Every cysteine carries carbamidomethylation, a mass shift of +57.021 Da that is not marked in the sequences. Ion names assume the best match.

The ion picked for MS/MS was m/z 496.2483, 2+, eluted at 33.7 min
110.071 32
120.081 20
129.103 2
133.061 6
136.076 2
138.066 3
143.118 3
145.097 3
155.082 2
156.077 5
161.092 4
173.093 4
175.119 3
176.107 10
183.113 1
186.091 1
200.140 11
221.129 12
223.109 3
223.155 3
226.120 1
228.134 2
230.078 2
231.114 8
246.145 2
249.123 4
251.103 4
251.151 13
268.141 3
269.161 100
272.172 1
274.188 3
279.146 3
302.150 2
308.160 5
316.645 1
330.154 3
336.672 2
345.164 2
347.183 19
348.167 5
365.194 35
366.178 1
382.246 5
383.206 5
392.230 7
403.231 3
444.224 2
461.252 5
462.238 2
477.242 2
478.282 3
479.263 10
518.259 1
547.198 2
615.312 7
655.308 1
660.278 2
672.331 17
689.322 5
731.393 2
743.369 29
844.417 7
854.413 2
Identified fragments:
m/z 120.081: immonium F
m/z 175.119: y1
m/z 221.129: a2
m/z 226.120: internal AGP
m/z 231.114: b2-H2O
m/z 249.123: b2
m/z 274.188: y2
m/z 302.150: b3-H2O
m/z 308.160: y5 2+
m/z 336.672: y6 2+
m/z 403.231: y3
m/z 518.259: y4
m/z 615.312: y5
m/z 655.308: y6-NH3
m/z 672.331: y6
m/z 743.369: y7
m/z 844.417: y8
Best candidate: FTAGPDEVR [99%]
Modifications: none | Formula: C43H66N12O15 | Matched intensity: 26% | Backbone bonds with an ion: 8 of 8 | Residues the ladder does not order: none

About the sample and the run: This one is from Danio rerio. Conditions of this sample: material: gut; genotype: wild type. Digestion protease: trypsin. Instrument: Orbitrap Exploris 480, HCD.